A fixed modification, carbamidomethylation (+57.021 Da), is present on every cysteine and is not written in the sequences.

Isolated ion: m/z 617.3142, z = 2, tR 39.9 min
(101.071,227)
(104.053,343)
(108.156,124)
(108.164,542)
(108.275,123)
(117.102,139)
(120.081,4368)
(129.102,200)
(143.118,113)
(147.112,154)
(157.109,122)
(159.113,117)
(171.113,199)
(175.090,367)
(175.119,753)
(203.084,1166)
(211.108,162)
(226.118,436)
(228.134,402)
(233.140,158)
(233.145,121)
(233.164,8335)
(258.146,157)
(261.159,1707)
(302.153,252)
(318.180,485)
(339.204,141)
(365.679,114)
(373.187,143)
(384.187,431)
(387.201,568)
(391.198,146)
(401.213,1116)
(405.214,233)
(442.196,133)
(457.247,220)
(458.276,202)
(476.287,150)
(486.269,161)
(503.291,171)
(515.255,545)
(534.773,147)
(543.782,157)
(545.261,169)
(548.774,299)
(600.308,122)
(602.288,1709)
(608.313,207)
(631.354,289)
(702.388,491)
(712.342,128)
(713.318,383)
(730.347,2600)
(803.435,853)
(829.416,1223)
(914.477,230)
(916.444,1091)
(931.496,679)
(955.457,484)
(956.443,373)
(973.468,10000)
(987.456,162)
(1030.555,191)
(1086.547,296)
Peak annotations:
175.119,y1
401.213,y3
515.255,y4
602.288,y5
730.347,y6
365.679,y6^2
829.416,y7
916.444,y8
973.468,y9
1086.547,y10
543.782,y10^2
261.159,b2
318.180,b3
405.214,b4
157.109,y1-H2O
384.187,y3-NH3
712.342,y6-H2O
713.318,y6-NH3
955.457,y9-H2O
956.443,y9-NH3
534.773,y10-H2O^2
387.201,b4-H2O
486.269,b5-H2O
233.164,a2
608.313,p-H2O^2
143.118,internal-IG-CO
171.113,internal-IG
228.134,internal-VQ
258.146,internal-IGS
101.071,immonium Q
120.081,immonium F
Best candidate: FIGSVQSNPER (0.99)
Mods: none
Calculated mass: 1232.6149 Da
Precursor error: -0.9 ppm
Share of listed intensity explained: 81%
Protein match: Serine aminopeptidase S33 domain-containing protein (AXG93_3137s1070, A0A176W3S4)
Location: 148-158
Stretches of unproven order: P9-E10

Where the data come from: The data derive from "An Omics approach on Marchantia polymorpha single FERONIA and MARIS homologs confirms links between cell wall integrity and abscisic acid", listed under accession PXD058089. organism=Marchantia polymorpha. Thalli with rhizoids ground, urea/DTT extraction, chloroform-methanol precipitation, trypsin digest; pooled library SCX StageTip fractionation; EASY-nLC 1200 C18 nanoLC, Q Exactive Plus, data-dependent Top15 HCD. Sample details: run type: fraction series; material: thallus with rhizoids; pooled conditions: Tak-1, Tak-2, Mpfer-1, Mpmri-1; extract: strong cation exchange fractionation; fraction: SCX fraction 8. Enzymatic digestion was performed using trypsin. The instrument in this experiment was Q Exactive Plus; ions were fragmented by HCD.